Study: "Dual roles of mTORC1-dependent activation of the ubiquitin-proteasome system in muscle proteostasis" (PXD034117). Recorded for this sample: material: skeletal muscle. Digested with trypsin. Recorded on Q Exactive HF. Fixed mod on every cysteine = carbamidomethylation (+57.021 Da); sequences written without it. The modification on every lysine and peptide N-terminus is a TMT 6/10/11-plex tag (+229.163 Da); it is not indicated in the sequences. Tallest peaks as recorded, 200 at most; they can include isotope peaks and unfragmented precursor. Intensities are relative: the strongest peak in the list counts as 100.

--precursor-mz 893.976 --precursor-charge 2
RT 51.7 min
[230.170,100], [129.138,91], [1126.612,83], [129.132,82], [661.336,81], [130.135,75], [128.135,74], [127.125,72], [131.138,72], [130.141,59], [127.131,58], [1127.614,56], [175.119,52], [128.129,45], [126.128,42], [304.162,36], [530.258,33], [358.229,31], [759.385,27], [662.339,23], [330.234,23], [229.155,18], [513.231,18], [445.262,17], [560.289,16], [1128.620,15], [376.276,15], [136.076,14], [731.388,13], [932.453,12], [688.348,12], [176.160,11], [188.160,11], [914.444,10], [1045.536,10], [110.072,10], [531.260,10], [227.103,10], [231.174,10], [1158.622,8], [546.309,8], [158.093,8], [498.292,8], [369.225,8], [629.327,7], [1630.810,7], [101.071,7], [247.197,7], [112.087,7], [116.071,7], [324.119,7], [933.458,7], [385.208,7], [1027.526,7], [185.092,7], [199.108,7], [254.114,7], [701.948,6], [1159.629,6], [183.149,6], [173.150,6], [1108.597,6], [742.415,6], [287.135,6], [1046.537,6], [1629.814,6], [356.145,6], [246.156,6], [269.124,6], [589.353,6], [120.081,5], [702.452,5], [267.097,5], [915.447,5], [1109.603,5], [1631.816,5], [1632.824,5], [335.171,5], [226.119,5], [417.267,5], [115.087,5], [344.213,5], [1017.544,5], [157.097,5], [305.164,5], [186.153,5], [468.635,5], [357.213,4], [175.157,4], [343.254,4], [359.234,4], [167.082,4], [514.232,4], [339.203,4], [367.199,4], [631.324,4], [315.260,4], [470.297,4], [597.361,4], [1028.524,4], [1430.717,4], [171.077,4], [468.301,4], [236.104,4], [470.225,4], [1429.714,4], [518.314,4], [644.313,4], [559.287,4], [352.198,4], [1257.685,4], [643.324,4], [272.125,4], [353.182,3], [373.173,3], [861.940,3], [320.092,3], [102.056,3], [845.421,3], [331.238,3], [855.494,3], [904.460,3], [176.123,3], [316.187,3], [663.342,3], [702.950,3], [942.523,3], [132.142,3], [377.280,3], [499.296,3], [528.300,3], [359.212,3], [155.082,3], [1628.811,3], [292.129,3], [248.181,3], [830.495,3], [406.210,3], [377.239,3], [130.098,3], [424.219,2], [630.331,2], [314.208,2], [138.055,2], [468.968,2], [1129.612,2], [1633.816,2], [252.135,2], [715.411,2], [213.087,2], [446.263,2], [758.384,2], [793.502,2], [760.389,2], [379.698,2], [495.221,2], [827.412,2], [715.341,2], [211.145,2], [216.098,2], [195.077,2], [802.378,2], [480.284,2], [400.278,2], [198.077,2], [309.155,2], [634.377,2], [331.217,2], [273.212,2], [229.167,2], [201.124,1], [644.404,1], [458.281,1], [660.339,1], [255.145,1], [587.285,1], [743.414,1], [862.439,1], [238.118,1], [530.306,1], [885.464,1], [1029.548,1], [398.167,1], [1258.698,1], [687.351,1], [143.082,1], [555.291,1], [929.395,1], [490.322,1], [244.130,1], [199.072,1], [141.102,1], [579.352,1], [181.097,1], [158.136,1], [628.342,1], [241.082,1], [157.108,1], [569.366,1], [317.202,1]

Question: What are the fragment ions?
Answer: y(1) +R = 175.119 | y(2) +E = 304.162 | y(4) +PE = 530.258 | y(5) +V = 629.327 | y(6) +L = 742.415 | y(7) +I = 855.494 | y(8) +S = 942.523 | y(10) +PS = 1126.612 | y(13) +STD = 1429.714 | b(1) +Q = 358.229 | b(2) +S = 445.262 | b(3) +T = 546.309 | b(4) +D = 661.336 | b(5) +P = 758.384 | b(6) +S = 845.421 | b(7) +S = 932.453 | b(8) +I = 1045.536 | b(9) +L = 1158.622 | b(10) +V = 1257.685 | y(1)-H2O = 157.108 | y(1)-NH3 = 158.093 | y(2)-NH3 = 287.135 | y(4)-NH3 = 513.231 | y(10)-H2O = 1108.597 | y(10)-NH3^2 = 555.291 | b(3)-H2O = 528.300 | b(4)-H2O = 643.324 | b(4)-NH3 = 644.313 | b(6)-H2O = 827.412 | b(7)-H2O = 914.444 | b(8)-H2O = 1027.526 | a(1) = 330.234 | a(2) = 417.267 | a(3) = 518.314 | a(7) = 904.460 | a(8) = 1017.544 | parent-NH3^2 = 885.464 | int PS-CO = 157.097 | int PS-H2O = 167.082 | int PS = 185.092 | int PE-CO = 199.108 | int SI = 201.124 | int DP = 213.087 | int PE = 227.103 | int PSS-H2O = 254.114 | int PSS = 272.125 | int SIL = 314.208 | int PEE = 356.145 | int PSSI = 385.208 | int PSSIL = 498.292 | int PSSILV = 597.361 | immonium Q = 101.071 | immonium E = 102.056 | immonium R-NH3 = 112.087 | cleaved tag = 230.170 | reporter ion = 126.128 | reporter ion = 127.125 | reporter ion = 127.131 | reporter ion = 128.129 | reporter ion = 128.135 | reporter ion = 129.132 | reporter ion = 129.138 | reporter ion = 130.135 | reporter ion = 130.141 | reporter ion = 131.138 | reporter ion M+1 = 132.142 | y(1) M+1 = 176.123 | cleaved tag M+1 = 231.174 | y(2) M+1 = 305.164 | a(1) M+1 = 331.238 | b(1) M+1 = 359.234 | b(2) M+1 = 446.263 | int PSSIL M+1 = 499.296 | y(4)-NH3 M+1 = 514.232 | y(4) M+1 = 531.260 | y(5) M+1 = 630.331 | b(4) M+1 = 662.339 | b(4) M+2 = 663.342 | y(6) M+1 = 743.414 | b(7)-H2O M+1 = 915.447 | b(7) M+1 = 933.458 | b(8)-H2O M+1 = 1028.524 | b(8) M+1 = 1046.537 | y(10)-H2O M+1 = 1109.603 | y(10) M+1 = 1127.614 | y(10) M+2 = 1128.620 | b(9) M+1 = 1159.629 | b(10) M+1 = 1258.698 | y(13) M+1 = 1430.717

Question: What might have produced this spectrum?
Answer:
#1 QSTDPSSILVPEER - 99%

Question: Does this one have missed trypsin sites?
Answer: There are none.

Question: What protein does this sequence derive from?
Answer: Transforming, acidic coiled-coil containing protein 2 (Tacc2, E9Q8T1), residues 828 to 841.

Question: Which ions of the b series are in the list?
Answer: b1, b2, b3, b4, b5, b6, b7, b8, b9 and b10.